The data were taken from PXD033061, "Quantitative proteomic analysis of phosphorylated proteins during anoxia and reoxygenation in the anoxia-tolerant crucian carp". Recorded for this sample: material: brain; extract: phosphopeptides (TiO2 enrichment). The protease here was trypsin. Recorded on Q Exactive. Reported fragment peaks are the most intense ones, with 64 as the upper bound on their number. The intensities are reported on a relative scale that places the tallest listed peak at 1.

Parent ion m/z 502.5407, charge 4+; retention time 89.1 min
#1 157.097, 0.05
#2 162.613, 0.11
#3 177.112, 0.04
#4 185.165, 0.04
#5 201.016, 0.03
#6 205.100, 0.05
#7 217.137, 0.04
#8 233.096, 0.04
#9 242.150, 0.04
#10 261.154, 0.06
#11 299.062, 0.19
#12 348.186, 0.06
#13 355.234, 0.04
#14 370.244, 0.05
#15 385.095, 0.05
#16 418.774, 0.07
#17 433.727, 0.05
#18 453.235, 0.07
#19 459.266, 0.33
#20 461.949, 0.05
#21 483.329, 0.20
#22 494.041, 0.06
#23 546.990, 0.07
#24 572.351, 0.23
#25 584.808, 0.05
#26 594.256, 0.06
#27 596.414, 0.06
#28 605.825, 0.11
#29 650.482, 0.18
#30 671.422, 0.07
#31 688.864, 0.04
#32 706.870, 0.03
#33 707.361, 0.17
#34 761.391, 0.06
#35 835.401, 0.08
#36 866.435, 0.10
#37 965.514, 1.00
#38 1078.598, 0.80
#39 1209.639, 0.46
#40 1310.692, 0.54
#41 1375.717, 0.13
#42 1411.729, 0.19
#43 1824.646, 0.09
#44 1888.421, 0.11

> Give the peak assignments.
b4-NH3²⁺ at 177.112, TM-CO internal at 205.100, TM internal at 233.096, GAI internal at 242.150, y3 at 261.154, y4 at 348.186, GAIL internal at 355.234, b4 at 370.244, y8²⁺ at 433.727, b5 at 483.329, b6 at 596.414, y8 at 866.435, y9 at 965.514, y10 at 1078.598, y11 at 1209.639, y12 at 1310.692, y13 at 1411.729

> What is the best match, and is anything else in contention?
LKGAILTTMLVTRNFSGGK
Reliability: 0.99

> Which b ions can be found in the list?
b4, b5 and b6.